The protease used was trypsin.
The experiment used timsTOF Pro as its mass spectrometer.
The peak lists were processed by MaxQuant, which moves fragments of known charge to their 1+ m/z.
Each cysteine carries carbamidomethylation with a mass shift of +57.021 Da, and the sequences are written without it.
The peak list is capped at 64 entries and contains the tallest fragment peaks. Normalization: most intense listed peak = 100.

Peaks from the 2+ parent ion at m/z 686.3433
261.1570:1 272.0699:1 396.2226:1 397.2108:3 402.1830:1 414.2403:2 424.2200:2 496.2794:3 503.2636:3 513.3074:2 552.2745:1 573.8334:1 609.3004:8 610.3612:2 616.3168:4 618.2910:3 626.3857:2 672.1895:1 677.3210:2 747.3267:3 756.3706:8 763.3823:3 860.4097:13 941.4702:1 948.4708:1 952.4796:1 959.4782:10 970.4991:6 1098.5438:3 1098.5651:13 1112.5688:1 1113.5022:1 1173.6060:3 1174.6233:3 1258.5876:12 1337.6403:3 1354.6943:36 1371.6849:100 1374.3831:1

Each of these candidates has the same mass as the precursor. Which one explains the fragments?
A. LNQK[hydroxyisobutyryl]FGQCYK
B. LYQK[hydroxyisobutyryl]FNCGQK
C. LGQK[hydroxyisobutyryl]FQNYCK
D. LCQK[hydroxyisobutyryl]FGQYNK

LCQK[hydroxyisobutyryl]FGQYNK, listed as D.

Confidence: 0.90
Fragment assignments: prec at 1371.68 | y8 at 1098.57 | y9 at 1258.59 | y5 at 609.30 | y6 at 756.37 | y7 at 970.50 | b4 at 616.32 | b5 at 763.38 | y3 at 424.22 | y2 at 261.16 | b7 at 948.47 | b3 at 402.18 | y4 at 552.27